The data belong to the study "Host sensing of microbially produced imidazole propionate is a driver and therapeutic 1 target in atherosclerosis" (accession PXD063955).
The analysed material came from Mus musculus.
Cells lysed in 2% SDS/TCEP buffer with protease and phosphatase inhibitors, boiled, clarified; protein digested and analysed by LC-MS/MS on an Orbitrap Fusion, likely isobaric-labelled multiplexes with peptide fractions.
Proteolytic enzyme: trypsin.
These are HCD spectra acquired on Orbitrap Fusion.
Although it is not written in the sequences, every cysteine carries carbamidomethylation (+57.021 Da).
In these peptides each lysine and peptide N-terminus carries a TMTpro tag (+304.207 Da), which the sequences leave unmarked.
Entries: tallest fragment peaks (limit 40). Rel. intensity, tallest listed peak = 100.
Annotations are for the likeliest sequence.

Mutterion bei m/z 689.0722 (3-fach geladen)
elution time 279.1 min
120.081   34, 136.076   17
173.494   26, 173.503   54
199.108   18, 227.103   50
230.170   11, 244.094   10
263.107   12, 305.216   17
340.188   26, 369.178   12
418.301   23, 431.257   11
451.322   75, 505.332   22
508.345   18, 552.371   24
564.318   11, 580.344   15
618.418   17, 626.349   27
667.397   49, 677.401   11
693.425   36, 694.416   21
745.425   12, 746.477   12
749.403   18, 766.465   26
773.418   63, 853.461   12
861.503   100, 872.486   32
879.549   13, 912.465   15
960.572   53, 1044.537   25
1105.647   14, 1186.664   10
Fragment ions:
y(1) +K: 451.32
y(2) +T: 552.37
y(3) +D: 667.40
y(4) +V: 766.47
y(5) +L: 879.55
y(7) +PE: 1105.65
b(1) +L: 418.30
b(2) +S: 505.33
b(3) +L: 618.42
b(4) +Q: 746.48
b(5) +D: 861.50
b(6) +V: 960.57
b(8) +PE: 1186.66
internal-PE-CO: 199.11
internal-PE: 227.10
internal-QD: 244.09
internal-PEL: 340.19
cleaved tag: 305.22
Suggested sequence: LSLQDVPELVDTK (confidence 99%)
Modifications: only the fixed ones
Explained intensity: 53%
Bonds covered: 11 of 12
Taxon: Mus musculus
Precursor neutral mass: 2064.195 Da